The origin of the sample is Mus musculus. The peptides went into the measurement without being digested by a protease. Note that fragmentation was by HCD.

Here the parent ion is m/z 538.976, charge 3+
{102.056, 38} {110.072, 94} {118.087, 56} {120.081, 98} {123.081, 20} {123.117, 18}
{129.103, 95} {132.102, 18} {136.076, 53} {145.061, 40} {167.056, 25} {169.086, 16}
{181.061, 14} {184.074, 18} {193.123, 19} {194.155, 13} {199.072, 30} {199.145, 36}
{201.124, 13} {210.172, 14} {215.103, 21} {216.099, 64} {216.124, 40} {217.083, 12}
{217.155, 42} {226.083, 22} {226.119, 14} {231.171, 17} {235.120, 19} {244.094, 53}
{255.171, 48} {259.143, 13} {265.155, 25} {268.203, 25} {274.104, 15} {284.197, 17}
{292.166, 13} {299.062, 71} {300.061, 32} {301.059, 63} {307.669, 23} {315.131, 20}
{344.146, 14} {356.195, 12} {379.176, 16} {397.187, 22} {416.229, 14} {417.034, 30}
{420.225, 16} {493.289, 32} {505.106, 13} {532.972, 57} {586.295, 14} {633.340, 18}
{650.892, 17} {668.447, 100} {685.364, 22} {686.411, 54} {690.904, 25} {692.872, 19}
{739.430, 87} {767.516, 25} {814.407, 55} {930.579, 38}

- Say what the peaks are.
  118.09 y1; 231.17 y2; 668.45 y6; 767.52 y7; 930.58 y8; 650.89 y12 2+; 686.41 y13 2+; 244.09 b2; 315.13 b3; 692.87 b13 2+; 226.08 b2-H2O; 216.10 a2; 532.97 precursor-H2O 3+; 102.06 imm E; 136.08 imm Y

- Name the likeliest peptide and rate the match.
  NEAAGNKYVPRAILV
Match confidence: 0.99

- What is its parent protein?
  Tubulin beta-2A chain (Tubb2a, Q7TMM9), residues 52 to 66.

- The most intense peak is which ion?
  The ion observed at m/z 668.447 is y6. It represents the last 6 residues (PRAILV), charge 1+.

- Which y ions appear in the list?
  y1, y2, y6, y7, y8, y12 and y13.

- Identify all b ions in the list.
  b2, b3 and b13.